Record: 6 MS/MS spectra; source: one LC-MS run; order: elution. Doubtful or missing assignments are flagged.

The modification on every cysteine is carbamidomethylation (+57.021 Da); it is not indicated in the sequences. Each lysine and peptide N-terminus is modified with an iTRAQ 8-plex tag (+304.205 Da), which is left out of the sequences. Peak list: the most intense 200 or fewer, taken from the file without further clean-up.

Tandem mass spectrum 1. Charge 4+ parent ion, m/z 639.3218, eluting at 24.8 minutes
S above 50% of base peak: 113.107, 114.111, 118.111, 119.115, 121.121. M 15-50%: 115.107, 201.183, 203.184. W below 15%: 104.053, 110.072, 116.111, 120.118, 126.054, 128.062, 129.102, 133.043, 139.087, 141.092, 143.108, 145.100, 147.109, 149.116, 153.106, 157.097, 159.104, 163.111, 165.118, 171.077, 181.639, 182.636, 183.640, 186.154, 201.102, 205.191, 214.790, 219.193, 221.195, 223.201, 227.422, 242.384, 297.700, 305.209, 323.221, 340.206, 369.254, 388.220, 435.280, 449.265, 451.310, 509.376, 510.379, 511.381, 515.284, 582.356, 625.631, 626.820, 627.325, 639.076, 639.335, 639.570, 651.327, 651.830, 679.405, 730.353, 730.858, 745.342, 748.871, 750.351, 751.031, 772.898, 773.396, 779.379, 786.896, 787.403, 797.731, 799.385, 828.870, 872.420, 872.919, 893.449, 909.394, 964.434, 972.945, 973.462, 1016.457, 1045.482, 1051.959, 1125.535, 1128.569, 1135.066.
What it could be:
- KCCEDGMRDNPMK isolated at M+1 (confident, 98%)
Peak assignments:
104.053 M immonium
113.107 reporter ion
114.111 reporter ion
115.107 reporter ion
116.111 reporter ion
118.111 reporter ion
119.115 reporter ion
120.118 reporter ion
121.121 reporter ion
133.043 C(cam) immonium
305.209 whole tag
340.206 y3++
369.254 b1++
449.265 b2++
451.310 y1
582.356 y2
625.631 b10+++
626.820 y8++
627.325 y8++ 13C
651.327 b5++
651.830 b5++ 13C
679.405 y3
745.342 b7++
748.871 y10++
828.870 y11++
872.420 b9-NH3++
872.919 b9-NH3++ 13C
1051.959 b12++

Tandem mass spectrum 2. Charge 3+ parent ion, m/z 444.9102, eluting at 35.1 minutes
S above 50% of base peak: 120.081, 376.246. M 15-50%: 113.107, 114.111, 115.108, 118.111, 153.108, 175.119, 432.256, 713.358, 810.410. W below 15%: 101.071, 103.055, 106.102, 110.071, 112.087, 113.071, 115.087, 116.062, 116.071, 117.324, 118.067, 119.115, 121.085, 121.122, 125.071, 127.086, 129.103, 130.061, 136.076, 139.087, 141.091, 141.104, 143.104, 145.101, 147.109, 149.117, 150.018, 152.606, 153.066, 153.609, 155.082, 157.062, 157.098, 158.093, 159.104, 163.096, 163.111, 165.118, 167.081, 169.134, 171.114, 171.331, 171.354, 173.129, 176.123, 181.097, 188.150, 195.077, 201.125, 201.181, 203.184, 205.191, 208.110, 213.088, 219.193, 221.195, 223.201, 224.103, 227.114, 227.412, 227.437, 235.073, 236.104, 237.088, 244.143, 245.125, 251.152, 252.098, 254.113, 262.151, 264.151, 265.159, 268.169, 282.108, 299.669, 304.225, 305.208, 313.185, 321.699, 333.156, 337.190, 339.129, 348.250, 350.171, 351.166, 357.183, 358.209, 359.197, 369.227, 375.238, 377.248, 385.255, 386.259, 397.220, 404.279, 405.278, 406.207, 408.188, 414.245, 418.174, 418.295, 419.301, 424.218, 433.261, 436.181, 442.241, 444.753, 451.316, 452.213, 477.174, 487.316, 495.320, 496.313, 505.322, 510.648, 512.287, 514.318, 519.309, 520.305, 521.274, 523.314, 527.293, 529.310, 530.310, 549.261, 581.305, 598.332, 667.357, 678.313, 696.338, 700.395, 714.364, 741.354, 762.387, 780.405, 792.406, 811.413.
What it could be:
- AFPDS[-18.0106]PGLSR (leaning, 80%)
- AFPD[-18.0106]SPGLSR (doubtful, 5%)
These differ only in where the modification sits.
Peak assignments (first sequence):
112.087 R-NH3 immonium
113.107 reporter ion
114.111 reporter ion
115.108 reporter ion
118.111 reporter ion
119.115 reporter ion
121.122 reporter ion
127.086 int(PG-CO)
139.087 int(S[-18.0106]P-CO)
155.082 int(PG)
158.093 y1-NH3
167.081 int(S[-18.0106]P)
171.114 int(GL)
173.129 int(LS-CO)
175.119 y1
176.123 y1 13C
201.125 int(LS)
213.088 int(PD)
224.103 int(S[-18.0106]PG)
244.143 y2-H2O
245.125 y2-NH3
262.151 y2
265.159 y5++
282.108 int(PDS[-18.0106])
299.669 y6++
337.190 int(S[-18.0106]PGL)
339.129 int(DS[-18.0106]PG)
357.183 y7++
358.209 y3-NH3
375.238 y3
376.246 b1
377.248 b1 13C
414.245 y4-H2O
432.256 y4
433.261 y4 13C
436.181 int(PDS[-18.0106]PG)
495.320 a2
512.287 y5-NH3
523.314 b2
529.310 y5
530.310 y5 13C
581.305 y6-NH3
598.332 y6
696.338 y7-NH3
713.358 y7
714.364 y7 13C
792.406 y8-H2O
810.410 y8
811.413 y8 13C

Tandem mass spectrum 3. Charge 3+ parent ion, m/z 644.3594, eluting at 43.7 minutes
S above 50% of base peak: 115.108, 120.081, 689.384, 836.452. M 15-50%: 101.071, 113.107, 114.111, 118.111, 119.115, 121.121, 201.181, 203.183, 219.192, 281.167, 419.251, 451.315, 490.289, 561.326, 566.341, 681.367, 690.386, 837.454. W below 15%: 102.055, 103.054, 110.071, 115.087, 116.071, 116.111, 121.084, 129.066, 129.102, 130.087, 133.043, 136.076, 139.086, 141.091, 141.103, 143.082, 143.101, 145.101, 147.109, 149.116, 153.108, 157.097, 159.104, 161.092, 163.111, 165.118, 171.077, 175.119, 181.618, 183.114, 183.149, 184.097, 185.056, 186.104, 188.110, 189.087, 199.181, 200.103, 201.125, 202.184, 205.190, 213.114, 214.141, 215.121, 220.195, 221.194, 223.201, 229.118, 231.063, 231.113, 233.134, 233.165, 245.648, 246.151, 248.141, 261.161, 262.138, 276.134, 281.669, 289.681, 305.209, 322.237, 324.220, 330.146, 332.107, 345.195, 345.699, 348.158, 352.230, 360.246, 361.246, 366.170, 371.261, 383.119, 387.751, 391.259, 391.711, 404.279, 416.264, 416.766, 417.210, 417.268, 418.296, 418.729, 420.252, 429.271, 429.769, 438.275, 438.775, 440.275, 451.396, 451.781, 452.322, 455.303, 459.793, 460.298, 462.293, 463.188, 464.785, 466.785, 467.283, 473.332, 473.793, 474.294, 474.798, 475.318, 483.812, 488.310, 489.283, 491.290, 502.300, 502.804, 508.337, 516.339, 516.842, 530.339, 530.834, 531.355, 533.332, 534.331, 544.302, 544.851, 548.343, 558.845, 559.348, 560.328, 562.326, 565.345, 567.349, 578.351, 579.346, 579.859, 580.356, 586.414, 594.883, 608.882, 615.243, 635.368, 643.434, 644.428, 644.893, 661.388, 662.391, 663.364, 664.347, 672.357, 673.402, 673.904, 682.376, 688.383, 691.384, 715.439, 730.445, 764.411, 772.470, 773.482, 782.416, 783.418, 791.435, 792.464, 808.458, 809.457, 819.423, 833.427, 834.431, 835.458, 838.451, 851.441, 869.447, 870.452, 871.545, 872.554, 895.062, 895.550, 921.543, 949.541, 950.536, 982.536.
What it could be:
- NAAQFLLSTN[+0.9840]DK (confident, 99%)
Peak assignments:
101.071 Q immonium
113.107 reporter ion
114.111 reporter ion
115.087 int(AA-CO)
115.108 reporter ion
116.111 reporter ion
118.111 reporter ion
119.115 reporter ion
121.121 reporter ion
143.082 int(AA)
161.092 int(ST-CO)
171.077 int(ST-H2O)
189.087 int(ST)
200.103 int(AQ)
276.134 int(QF)
305.209 whole tag
332.107 int(TN[+0.9840]D)
391.259 a1
391.711 y4++
419.251 b1
420.252 b1 13C
451.315 y1
452.322 y1 13C
462.293 a2
490.289 b2
491.290 b2 13C
502.300 int(QFLL)
533.332 a3
534.331 a3 13C
544.302 b3-NH3
561.326 b3
562.326 b3 13C
566.341 y2
567.349 y2 13C
661.388 a4
662.391 a4 13C
663.364 y3-H2O
664.347 y3-NH3
672.357 b4-NH3
681.367 y3
682.376 y3 13C
689.384 b4
690.386 b4 13C
691.384 b4 13C2
764.411 y4-H2O
782.416 y4
783.418 y4 13C
808.458 a5
809.457 a5 13C
819.423 b5-NH3
836.452 b5
837.454 b5 13C
838.451 b5 13C2
851.441 y5-H2O
869.447 y5
870.452 y5 13C
921.543 a6
949.541 b6
982.536 y6

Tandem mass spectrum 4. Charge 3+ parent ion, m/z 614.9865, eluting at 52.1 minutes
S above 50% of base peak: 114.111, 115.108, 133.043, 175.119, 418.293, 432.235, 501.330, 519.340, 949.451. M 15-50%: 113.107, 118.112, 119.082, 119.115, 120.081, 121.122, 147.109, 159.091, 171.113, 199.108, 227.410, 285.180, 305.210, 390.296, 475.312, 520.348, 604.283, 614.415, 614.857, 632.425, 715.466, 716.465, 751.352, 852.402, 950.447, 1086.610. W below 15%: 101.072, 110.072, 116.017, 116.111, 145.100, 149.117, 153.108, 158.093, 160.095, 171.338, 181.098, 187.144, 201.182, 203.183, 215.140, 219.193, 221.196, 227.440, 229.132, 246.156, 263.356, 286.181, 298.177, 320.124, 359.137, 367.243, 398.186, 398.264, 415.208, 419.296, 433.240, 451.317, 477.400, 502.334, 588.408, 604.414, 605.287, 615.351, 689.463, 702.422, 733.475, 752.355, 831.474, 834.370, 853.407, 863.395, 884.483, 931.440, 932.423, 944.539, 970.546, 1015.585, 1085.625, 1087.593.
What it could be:
- LTITCPTFGDWAR isolated at M+1 (confident, 99%)
Peak assignments:
113.107 reporter ion
114.111 reporter ion
115.108 reporter ion
116.111 reporter ion
118.112 reporter ion
119.115 reporter ion
121.122 reporter ion
133.043 C(cam) immonium
158.093 y1-NH3
159.091 W immonium
160.095 W immonium 13C
171.113 int(PT-CO)
175.119 y1
181.098 int(PT-H2O)
187.144 int(TI-CO)
199.108 int(PT)
215.140 int(TI)
229.132 y2-NH3
246.156 y2
305.210 whole tag
320.124 int(FGD)
359.137 int(TCP)
415.208 y3-NH3
418.293 b1
419.296 b1 13C
432.235 y3
433.240 y3 13C
501.330 b2-H2O
502.334 b2-H2O 13C
519.340 b2
520.348 b2 13C
604.283 y5
605.287 y5 13C
632.425 b3
715.466 b4-H2O
716.465 b4-H2O 13C
733.475 b4
751.352 y6
752.355 y6 13C
852.402 y7
853.407 y7 13C
931.440 y8-H2O
932.423 y8-NH3
949.451 y8
950.447 y8 13C

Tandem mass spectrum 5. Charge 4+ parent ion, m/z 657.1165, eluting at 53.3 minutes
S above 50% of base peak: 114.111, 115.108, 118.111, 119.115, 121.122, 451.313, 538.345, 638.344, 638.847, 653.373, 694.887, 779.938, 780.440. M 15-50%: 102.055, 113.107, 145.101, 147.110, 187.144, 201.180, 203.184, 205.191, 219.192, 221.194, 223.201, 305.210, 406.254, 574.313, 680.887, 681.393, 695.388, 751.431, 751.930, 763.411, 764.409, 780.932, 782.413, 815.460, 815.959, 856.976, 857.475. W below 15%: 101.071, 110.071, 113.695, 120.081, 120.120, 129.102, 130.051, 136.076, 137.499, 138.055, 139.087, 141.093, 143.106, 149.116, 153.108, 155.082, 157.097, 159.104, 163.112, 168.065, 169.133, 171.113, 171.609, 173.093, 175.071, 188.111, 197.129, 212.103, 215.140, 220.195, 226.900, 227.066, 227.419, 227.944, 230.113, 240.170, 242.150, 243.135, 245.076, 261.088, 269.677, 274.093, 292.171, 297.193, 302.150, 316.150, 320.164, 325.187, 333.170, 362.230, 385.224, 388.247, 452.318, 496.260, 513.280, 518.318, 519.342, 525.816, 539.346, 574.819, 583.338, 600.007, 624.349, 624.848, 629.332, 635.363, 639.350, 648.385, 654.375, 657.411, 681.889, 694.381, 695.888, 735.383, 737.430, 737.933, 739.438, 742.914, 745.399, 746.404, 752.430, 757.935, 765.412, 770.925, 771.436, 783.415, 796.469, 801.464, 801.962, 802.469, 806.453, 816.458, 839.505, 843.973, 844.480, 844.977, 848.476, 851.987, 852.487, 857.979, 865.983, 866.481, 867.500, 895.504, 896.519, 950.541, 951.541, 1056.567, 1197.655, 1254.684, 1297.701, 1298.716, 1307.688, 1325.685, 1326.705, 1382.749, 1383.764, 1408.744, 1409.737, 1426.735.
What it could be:
- TIEDLRDQILGATIEN[+0.9840]SK (confident, 99%)
Peak assignments:
101.071 Q immonium
102.055 E immonium
113.107 reporter ion
114.111 reporter ion
115.108 reporter ion
118.111 reporter ion
119.115 reporter ion
120.120 reporter ion
121.122 reporter ion
155.082 int(AT-H2O)
171.113 int(LG)
173.093 int(AT)
187.144 int(TI-CO)
197.129 int(TI-H2O)
212.103 int(GAT-H2O)
215.140 int(TI)
227.066 int(ED-H2O)
230.113 int(GAT)
242.150 int(QI)
243.135 int(IE)
245.076 int(ED)
269.677 y2++
305.210 whole tag
406.254 b1
451.313 y1
452.318 y1 13C
513.280 int(LRDQ)
519.342 b2
538.345 y2
539.346 y2 13C
574.313 b7++
574.819 b7++ 13C
629.332 b8-H2O++
635.363 y3-H2O
638.344 b8++
638.847 b8++ 13C
639.350 b8++ 13C2
648.385 b3
653.373 y3
654.375 y3 13C
694.887 b9++
695.388 b9++ 13C
695.888 b9++ 13C2
742.914 b10-NH3++
745.399 b4-H2O
746.404 b4-H2O 13C
751.431 b10++
751.930 b10++ 13C
752.430 b10++ 13C2
763.411 b4
764.409 y4-H2O
765.412 y4-H2O 13C
770.925 b11-H2O++
779.938 b11++
780.440 b11++ 13C
782.413 y4
783.415 y4 13C
806.453 b12-H2O++
815.460 b12++
815.959 b12++ 13C
816.458 b12++ 13C2
856.976 b13-H2O++
857.475 b13-H2O++ 13C
857.979 b13-H2O++ 13C2
865.983 b13++
866.481 b13++ 13C
895.504 y5

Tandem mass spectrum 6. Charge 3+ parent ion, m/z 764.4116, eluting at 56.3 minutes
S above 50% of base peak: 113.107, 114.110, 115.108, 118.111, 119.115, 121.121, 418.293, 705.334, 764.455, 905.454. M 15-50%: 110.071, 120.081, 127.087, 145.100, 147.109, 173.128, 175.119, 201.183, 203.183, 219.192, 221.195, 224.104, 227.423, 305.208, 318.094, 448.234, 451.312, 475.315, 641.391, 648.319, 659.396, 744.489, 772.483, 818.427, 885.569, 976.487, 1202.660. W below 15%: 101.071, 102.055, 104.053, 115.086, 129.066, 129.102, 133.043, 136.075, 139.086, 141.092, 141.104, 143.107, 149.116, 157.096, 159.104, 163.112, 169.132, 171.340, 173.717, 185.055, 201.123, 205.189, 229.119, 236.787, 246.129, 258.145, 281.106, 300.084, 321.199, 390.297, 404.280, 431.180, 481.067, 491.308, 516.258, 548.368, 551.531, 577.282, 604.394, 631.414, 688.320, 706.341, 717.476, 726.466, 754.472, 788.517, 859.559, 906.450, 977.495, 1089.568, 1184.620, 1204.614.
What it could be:
- IGPSILN[+0.9840]SDLASLGAECLR (fairly confident, 85%)
- IGPSILNSDLASLGAECLR isolated at M+1 (doubtful, 5%)
The 1 Da shift has two readings: isotope or deamidation.
Peak assignments (first sequence):
101.071 int(GA-CO)
102.055 E immonium
113.107 reporter ion
114.110 reporter ion
115.108 reporter ion
118.111 reporter ion
119.115 reporter ion
121.121 reporter ion
129.066 int(GA)
133.043 C(cam) immonium
173.128 int(SI-CO)
175.119 y1
201.123 int(SI)
229.119 int(LN[+0.9840])
258.145 int(SLG)
300.084 int(N[+0.9840]SD-H2O)
318.094 int(N[+0.9840]SD)
390.297 a1
418.293 b1
431.180 int(LN[+0.9840]SD)
448.234 y3
475.315 b2
577.282 y4
641.391 b4-H2O
648.319 y5
659.396 b4
688.320 y6-NH3
705.334 y6
706.341 y6 13C
744.489 a5
754.472 b5-H2O
772.483 b5
818.427 y7
885.569 b6
905.454 y8
906.450 y8 13C
976.487 y9
977.495 y9 13C
1089.568 y10
1202.660 b9
1204.614 y11

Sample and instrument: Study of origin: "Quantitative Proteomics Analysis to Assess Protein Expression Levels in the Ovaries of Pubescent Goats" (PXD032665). Material from Capra hircus was analysed. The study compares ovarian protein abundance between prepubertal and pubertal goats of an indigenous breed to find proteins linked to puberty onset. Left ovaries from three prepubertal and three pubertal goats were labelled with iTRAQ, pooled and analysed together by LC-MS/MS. Experimental condition: strain: Anhui white goat; material: ovary; itraq mix: prepubertal and pubertal ovaries. The peptides result from digestion with trypsin. What were the spectra measured on? Q Exactive HF.